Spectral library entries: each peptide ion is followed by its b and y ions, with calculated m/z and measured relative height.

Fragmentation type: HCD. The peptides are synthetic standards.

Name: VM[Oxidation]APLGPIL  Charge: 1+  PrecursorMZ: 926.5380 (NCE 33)
609.397=100[y6] 318.148=57[b3] 247.111=48[b2] 680.434=44[y7]
342.239=40[y3] 399.260=40[y4] 585.307=21[b6] 528.285=12[b5]
415.201=9[b4] 245.186=7[y2] 512.344=7[y5] 795.443=4[b8]
682.359=2[b7]

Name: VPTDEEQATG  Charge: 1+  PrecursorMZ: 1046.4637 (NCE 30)
799.347=100[b7] 671.288=88[b6] 542.246=65[b5] 870.384=62[b8]
413.203=42[b4] 947.395=34[y9] 197.128=19[b2] 971.432=17[b9]
298.176=13[b3]

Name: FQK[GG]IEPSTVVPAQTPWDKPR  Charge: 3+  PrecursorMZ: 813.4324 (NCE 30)
1195.622=100[y10] 598.315=54[y10(2+)] 798.426=32[y6] 400.267=22[y3]
518.272=21[b3] 760.399=18[b5] 839.949=18[y15(2+)] 899.473=15[y7]
276.134=14[b2] 1027.532=14[y8] 514.270=12[y8(2+)] 647.849=12[y11(2+)]
631.356=10[b4] 1045.531=10[b8] 1098.569=10[y9] 1144.600=10[b9]
1243.668=10[b10] 399.716=8[y6(2+)] 904.471=8[y16(2+)] 1294.690=8[y11]
961.013=7[y17(2+)] 272.172=6[y2] 523.269=6[b8(2+)] 1082.081=6[y18(2+)]
549.788=5[y9(2+)] 572.803=5[b9(2+)] 869.462=5[b15(2+)] 450.240=4[y7(2+)]
515.294=4[y4] 701.373=3[y5] 175.119=2[y1] 429.229=2[b6(2+)]
770.412=2[b13(2+)] 944.484=2[b7] 962.502=2[b16(2+)] 472.745=1[b7(2+)]
697.383=1[y12(2+)]

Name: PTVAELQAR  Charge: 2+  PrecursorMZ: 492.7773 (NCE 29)
786.447=100[y7] 687.378=89[y6] 887.495=74[y8] 199.108=36[b2]
616.341=31[y5] 487.299=21[y4] 298.176=10[b3] 175.119=8[y1]
374.215=6[y3] 369.213=5[b4] 246.156=3[y2] 498.256=3[b5]
611.340=2[b6]

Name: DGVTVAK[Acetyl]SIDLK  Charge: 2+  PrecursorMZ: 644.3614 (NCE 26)
816.483=100[y7] 1016.599=74[y9] 915.551=39[y8] 745.445=29[y6]
575.340=24[y5] 272.124=23[b3] 373.172=22[b4] 508.803=17[y9(2+)]
147.113=12[y1] 260.197=11[y2] 375.224=11[y3] 472.240=6[b5]
173.056=5[b2] 408.745=4[y7(2+)] 458.279=4[y8(2+)] 488.308=4[y4]
543.277=4[b6] 713.383=4[b7] 1141.610=3[b11] 800.415=1[b8]

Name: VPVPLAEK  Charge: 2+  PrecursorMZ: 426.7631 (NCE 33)
557.329=100[y5] 197.128=29[b2] 656.398=15[y6] 147.113=14[y1]
347.193=14[y3] 753.451=13[y7] 279.168=10[y5(2+)] 377.229=10[y7(2+)]
460.277=5[y4] 276.155=4[y2] 296.197=2[b3]

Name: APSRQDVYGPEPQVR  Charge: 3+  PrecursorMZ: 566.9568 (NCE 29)
499.299=100[y4] 782.416=72[y7] 725.394=60[y6] 363.201=46[y6(2+)]
754.384=46[b7] 974.469=37[b9] 917.448=36[b8] 655.316=30[b6]
945.479=27[y8] 391.711=22[y7(2+)] 328.162=20[b6(2+)] 628.341=14[y5]
377.696=13[b7(2+)] 765.887=12[y13(2+)] 250.153=11[y4(2+)] 175.119=8[y1]
487.738=7[b9(2+)] 473.243=6[y8(2+)] 256.129=5[b3] 459.227=5[b8(2+)]
814.413=3[y14(2+)] 540.289=2[b5] 1200.564=2[b11] 169.097=1[b2]

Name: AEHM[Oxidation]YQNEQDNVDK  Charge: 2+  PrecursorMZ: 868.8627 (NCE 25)
768.823=100[y12(2+)] 262.140=18[y2] 338.146=18[b3] 475.251=18[y4]
485.181=18[b4] 961.422=18[y8] 1252.544=18[y10] 1399.579=18[y11]
1262.474=9[b10]

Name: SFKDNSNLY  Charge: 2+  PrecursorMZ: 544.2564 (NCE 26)
793.348=100[b7] 182.081=92[y1] 906.432=81[b8] 853.405=29[y7]
295.165=21[y2] 397.177=21[b7(2+)] 453.719=16[b8(2+)] 679.305=13[b6]
592.273=9[b5] 235.108=8[b2] 409.208=6[y3] 478.230=4[b4]